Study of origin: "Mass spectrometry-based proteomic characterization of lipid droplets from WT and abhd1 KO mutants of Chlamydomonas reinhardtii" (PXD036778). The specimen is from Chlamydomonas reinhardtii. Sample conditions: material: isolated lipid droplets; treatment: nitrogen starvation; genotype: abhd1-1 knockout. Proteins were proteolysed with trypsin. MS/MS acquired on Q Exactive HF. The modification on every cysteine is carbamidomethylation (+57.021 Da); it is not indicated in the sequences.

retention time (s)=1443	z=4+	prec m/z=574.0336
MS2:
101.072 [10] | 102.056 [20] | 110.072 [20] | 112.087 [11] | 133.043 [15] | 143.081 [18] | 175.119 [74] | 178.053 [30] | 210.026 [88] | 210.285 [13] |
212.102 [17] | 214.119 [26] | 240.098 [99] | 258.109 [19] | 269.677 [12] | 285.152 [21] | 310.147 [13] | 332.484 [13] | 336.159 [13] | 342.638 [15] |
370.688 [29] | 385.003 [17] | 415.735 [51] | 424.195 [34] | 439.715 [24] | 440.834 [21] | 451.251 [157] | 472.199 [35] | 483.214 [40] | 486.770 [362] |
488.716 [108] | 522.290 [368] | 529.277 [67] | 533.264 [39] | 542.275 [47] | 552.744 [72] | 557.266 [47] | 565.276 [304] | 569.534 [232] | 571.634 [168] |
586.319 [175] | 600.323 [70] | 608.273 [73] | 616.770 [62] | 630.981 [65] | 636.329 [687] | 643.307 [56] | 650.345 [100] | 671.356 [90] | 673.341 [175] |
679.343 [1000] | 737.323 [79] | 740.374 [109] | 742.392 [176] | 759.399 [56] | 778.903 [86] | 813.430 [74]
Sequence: EQEGHRQEQQAAAAAAASQRR, probability 0.99
Modified residues: none; Elemental formula: C90H149N37O34; Precursor mass error: -0.6 ppm; Matched intensity: 76%; Bonds covered: 11 of 20; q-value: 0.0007; Protein's organism: Chlamydomonas reinhardtii; Neutral mass: 2292.105 Da
Fragment ions: 101.07 -> imm(Q); 102.06 -> a1; 110.07 -> imm(H); 112.09 -> imm(R-NH3); 143.08 -> internal AA; 175.12 -> y1; 214.12 -> internal AAA; 240.10 -> b2-H2O; 258.11 -> b2; 415.74 -> y8(2+); 424.20 -> b7-H2O(2+); 451.25 -> y9(2+); 486.77 -> y10(2+); 488.72 -> b8-H2O(2+); 522.29 -> y11(2+); 529.28 -> y4-NH3; 552.74 -> b9-H2O(2+); 569.53 -> precursor-H2O(4+); 571.63 -> y16(3+); 586.32 -> y12(2+); 600.32 -> y5-NH3; 616.77 -> b10-H2O(2+); 636.33 -> y18(3+); 650.35 -> y13(2+); 671.36 -> y6-NH3; 679.34 -> y19(3+); 737.32 -> b6; 742.39 -> y7-NH3; 778.90 -> y15(2+); 813.43 -> y8-NH3